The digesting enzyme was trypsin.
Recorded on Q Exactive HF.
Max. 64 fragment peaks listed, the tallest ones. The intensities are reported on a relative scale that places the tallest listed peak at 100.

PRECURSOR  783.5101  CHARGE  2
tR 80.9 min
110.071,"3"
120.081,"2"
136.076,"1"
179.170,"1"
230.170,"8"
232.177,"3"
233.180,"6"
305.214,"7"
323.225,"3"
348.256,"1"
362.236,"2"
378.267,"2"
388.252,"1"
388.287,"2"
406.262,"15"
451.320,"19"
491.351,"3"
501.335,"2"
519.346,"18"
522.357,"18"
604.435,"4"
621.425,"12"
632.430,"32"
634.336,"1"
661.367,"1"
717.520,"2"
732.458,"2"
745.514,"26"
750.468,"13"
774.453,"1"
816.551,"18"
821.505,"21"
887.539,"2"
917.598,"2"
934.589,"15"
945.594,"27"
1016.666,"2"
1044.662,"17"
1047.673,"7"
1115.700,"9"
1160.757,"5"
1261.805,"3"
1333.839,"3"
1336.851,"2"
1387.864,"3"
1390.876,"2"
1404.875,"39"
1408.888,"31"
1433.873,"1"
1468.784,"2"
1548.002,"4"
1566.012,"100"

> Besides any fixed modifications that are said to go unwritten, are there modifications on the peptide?
Yes. On the peptide: a TMTpro tag on the N-terminus and a TMTpro tag on K9.

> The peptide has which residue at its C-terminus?
K, that is, lysine.

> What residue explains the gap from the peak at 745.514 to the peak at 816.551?
It works out to 71.037, which fits alanine (A) (residue mass 71.037).

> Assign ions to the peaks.
y_1 451.320, y_2 522.357, y_3 621.425, y_4 750.468, y_5 821.505, y_6 934.589, y_7 1047.673, y_8 1160.757, b_1 406.262, b_2 519.346, b_3 632.430, b_4 745.514, b_5 816.551, b_6 945.594, b_7 1044.662, b_8 1115.700, y_4-H2O 732.458, b_2-H2O 501.335, a_1 378.267, a_2 491.351, a_3 604.435, a_4 717.520, a_6 917.598, a_7 1016.666, prec 1566.012, cleaved tag 305.214

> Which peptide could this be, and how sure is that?
[+304.2071]-TLLLAEVAK[+304.2071], confident

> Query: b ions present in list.
b1, b2, b3, b4, b5, b6, b7 and b8.

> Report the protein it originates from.
NACHT and WD repeat domain containing 2 (Nwd2, A0A0G2JZT1), residues 435 to 443.

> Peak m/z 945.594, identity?
m/z 945.594 is b_6: the first 6 residues (TLLLAE), charge 1+.